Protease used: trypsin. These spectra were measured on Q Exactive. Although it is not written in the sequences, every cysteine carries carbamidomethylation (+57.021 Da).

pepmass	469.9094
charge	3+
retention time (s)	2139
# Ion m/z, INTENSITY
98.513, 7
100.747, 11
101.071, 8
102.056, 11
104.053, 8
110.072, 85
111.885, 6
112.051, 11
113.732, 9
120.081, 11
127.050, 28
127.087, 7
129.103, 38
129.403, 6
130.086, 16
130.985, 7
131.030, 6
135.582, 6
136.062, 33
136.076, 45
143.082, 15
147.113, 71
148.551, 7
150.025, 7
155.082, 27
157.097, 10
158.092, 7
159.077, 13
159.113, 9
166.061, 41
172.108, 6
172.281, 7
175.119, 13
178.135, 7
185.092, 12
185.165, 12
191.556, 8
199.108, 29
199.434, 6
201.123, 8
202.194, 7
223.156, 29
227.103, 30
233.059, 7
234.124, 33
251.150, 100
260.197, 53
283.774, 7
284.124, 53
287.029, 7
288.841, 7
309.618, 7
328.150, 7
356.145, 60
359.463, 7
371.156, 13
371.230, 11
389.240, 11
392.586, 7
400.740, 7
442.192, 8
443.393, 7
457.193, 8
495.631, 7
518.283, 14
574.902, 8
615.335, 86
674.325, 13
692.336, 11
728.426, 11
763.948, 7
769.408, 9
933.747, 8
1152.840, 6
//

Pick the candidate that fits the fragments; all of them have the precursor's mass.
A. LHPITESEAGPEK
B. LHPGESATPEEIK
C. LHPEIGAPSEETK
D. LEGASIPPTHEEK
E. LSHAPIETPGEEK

Candidate B.

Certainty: very strong
Peaks accounted for: 102.056 = Imm-E, 110.072 = Imm-H, 129.103 = y1-H2O, 130.086 = y1-NH3, 147.113 = y1, 223.156 = a2, 251.150 = b2, 260.197 = y2, 284.124 = int(PGE), 328.150 = int(TPE), 356.145 = int(PEE), 371.156 = int(PGES), 371.230 = y3-H2O, 389.240 = y3, 442.192 = int(PGESA), 457.193 = int(TPEE), 518.283 = y4, 615.335 = y5, 674.325 = b7-H2O, 692.336 = b7, 769.408 = y7-H2O